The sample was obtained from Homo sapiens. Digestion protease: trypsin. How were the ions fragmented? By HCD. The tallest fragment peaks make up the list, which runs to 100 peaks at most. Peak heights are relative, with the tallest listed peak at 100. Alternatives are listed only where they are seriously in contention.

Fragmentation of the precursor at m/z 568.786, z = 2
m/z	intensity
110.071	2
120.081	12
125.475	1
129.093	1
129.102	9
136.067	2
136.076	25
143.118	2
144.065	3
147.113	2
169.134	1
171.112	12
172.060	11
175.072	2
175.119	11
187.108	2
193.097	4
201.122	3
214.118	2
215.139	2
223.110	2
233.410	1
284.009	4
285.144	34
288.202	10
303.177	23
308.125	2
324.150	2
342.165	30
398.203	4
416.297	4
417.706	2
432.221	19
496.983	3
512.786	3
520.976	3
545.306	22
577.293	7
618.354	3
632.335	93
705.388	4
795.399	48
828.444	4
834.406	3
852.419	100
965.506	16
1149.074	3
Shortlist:
- [Acetyl]-ELGYSLEQR	0.90
Modifications: acetylation on the N-terminus; Cleavages seen: 8 of 8; Precursor neutral mass: 1135.557 Da; Order not fixed by the main ion series: none
Annotation: {"Y immonium": 136.076, "internal LG-CO": 143.118, "a(1)": 144.065, "internal LG": 171.112, "b(1)": 172.060, "y(1)": 175.119, "internal SL": 201.122, "b(2)": 285.144, "y(2)": 303.177, "internal GYS": 308.125, "b(3)": 342.165, "y(6)++": 398.203, "y(7)-H2O++": 417.706, "y(3)": 432.221, "y(4)": 545.306, "y(5)": 632.335, "y(6)": 795.399, "y(7)-H2O": 834.406, "y(7)": 852.419, "y(8)": 965.506}